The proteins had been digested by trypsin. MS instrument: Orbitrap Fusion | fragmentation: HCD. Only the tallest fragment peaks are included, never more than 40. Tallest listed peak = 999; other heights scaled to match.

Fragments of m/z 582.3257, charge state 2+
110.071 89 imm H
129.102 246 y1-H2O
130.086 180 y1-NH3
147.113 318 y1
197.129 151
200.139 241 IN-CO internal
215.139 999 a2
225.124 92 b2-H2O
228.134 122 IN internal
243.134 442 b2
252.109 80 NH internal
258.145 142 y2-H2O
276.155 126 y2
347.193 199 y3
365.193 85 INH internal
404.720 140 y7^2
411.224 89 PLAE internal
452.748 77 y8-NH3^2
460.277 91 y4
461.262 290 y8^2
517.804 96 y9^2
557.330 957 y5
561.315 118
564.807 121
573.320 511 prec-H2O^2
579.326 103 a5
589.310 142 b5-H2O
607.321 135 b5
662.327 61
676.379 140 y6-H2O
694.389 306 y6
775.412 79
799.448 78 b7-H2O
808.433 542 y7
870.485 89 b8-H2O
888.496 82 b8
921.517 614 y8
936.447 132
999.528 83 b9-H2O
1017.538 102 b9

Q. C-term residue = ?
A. K = lysine.

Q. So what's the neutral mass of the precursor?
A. The m/z less the proton mass (1.00728), all multiplied by 2, is 1162.637 Da.

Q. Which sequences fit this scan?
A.
#1 EIINHPLAEK (99%)

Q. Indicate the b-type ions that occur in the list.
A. b2, b5, b8 and b9.